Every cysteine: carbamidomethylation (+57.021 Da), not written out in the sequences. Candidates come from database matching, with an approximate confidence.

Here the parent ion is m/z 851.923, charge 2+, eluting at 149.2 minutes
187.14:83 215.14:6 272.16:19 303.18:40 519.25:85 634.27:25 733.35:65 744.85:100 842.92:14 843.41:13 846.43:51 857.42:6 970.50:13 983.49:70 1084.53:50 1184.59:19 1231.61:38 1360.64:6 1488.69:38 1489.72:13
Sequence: TIGAEFTHIVDSEQR
Match confidence: near certain, 99%
Modified residues: none | Intensity explained: 98% | Cleavages seen: 11 of 14 | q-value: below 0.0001 | From protein: 2-oxoglutarate dehydrogenase E1 component (sucA, Q88FA9) | Organism: Pseudomonas putida
Annotated peaks:
m/z 187.14: a2
m/z 215.14: b2
m/z 272.16: b3
m/z 303.18: y2
m/z 519.25: y4
m/z 634.27: y5
m/z 733.35: y6
m/z 744.85: y13²⁺
m/z 842.92: p-H2O²⁺
m/z 843.41: p-NH3²⁺
m/z 846.43: y7
m/z 857.42: b8
m/z 970.50: b9
m/z 983.49: y8
m/z 1084.53: y9
m/z 1184.59: b11
m/z 1231.61: y10
m/z 1360.64: y11
m/z 1488.69: y13

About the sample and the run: Sampled organism(s): Pseudomonas putida KT2440. Recorded for this sample: strain: PaW85 (KT2440 isogenic); material: whole cells; genotype: wild type; medium: M9 glucose + casamino acids; time: mid-log phase. For digestion, trypsin was used. Instrument: LTQ Orbitrap XL.